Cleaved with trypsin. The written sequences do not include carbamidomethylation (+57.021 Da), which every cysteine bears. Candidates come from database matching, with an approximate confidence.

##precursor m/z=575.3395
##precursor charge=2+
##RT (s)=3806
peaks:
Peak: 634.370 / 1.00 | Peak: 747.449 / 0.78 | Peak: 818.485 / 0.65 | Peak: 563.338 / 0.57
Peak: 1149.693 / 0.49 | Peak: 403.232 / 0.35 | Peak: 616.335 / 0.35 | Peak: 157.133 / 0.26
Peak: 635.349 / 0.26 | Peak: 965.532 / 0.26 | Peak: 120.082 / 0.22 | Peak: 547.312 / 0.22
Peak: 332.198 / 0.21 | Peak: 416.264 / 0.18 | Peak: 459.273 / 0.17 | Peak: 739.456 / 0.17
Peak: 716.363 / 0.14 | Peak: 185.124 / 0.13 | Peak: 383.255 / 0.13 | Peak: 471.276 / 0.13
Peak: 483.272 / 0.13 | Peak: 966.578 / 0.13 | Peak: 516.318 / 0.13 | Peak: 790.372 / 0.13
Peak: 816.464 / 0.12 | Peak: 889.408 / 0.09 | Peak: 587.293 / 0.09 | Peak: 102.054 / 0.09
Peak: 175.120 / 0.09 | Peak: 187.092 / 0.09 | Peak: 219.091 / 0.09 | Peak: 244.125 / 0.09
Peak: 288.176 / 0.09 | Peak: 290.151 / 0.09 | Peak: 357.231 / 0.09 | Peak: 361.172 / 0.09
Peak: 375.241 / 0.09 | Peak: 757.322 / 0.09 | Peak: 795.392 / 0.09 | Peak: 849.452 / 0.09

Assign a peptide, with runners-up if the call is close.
{"LAFALAFLQR": 0.99}

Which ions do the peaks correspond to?
imm. F = 120.082, a2 = 157.133, y1 = 175.120, b2 = 185.124, internal-AFA = 290.151, b3 = 332.198, a4 = 375.241, b4 = 403.232, y3 = 416.264, y8^2+ = 483.272, b5 = 516.318, y4 = 563.338, y5 = 634.370, y6 = 747.449, y7 = 818.485, y8 = 965.532

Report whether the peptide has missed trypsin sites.
No.